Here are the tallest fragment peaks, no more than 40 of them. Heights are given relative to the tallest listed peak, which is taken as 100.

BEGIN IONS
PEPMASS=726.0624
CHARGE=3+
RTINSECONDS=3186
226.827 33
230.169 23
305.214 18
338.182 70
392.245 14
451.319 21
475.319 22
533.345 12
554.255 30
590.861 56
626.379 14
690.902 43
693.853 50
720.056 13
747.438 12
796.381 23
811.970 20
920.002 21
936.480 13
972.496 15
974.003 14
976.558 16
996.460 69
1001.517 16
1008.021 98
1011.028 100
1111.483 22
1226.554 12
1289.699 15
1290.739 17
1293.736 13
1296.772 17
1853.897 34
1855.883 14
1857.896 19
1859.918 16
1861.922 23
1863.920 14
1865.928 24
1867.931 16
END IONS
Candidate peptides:
#1 [+304.2071]-SQLK[+304.2071]DAEIESEYR (almost certain, 99%)
Elemental formula: C82[13C]14H156N20[15N]4O32; Mass error: -0.7 ppm; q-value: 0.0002; Source protein: Ppx protein (ppx, Q6MMU8); Precursor neutral mass: 2175.165 Da; Residues the ladder does not order: Q2-K4, S10-E11, Y12-R13
Annotation:
whole tag	305.214
y(2)+	338.182
b(1)+	392.245
b(4)++	533.345
y(4)+	554.255
b(5)++	590.861
b(6)++	626.379
b(7)++	690.902
p-H2O+++	720.056
b(8)++	747.438
y(6)+	796.381
b(9)++	811.970
b(11)++	920.002
y(8)+	996.460
y(9)+	1111.483

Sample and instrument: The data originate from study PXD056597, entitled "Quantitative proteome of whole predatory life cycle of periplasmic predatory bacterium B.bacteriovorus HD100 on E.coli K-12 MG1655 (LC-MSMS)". Species of origin: Bdellovibrio bacteriovorus HD100. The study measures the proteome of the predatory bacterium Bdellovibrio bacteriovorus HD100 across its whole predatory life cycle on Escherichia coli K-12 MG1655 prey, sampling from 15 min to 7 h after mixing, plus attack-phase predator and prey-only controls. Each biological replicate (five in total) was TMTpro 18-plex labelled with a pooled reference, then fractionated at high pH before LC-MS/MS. Sample details: strain: HD100 and K-12 MG1655; material: cell pellet; genotype: wild type; medium: Ca/HEPES buffer. Enzymatic digestion was performed using trypsin. These spectra were measured on Orbitrap Fusion Lumos.